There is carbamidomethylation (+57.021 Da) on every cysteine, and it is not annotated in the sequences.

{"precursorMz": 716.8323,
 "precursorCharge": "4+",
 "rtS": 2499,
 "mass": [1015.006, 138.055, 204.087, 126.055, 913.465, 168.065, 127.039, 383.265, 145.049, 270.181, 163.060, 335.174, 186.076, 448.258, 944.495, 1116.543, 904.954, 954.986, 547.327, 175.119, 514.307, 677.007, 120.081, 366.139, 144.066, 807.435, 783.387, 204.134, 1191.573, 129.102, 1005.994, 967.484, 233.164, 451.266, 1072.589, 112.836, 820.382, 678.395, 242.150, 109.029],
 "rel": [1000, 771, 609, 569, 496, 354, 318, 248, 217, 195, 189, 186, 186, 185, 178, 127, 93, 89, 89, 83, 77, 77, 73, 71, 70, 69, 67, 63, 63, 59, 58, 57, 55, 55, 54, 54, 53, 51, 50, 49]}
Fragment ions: y1 +R at 175.119; y3 +YI at 451.266; y5 +QV at 678.395; y6 +E at 807.435; y7 +H at 944.495; y8 +K at 1072.589; y12^2 at 783.387; a2 at 233.164; HexNAc fragment at 138.055; HexNAc fragment at 144.066; HexNAc-2H2O at 168.065; HexNAc-H2O at 186.076; HexNAc at 204.087; HexHexNAc at 366.139; Y1^3 at 677.007; Y0^2 at 913.465; Y1^2 at 1015.006; Y2^2 at 1116.543; imm F at 120.081
Best candidate: FLNESYKHEQVYIR with an N-glycan of about 1038 Da, composition not settled [90%]
Neutral mass: 2863.300 Da

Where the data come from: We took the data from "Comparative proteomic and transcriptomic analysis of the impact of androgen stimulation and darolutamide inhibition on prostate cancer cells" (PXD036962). Material from Homo sapiens was analysed. The peptides come from proteins digested with trypsin. Note that the data were acquired on Q Exactive Plus with HCD fragmentation.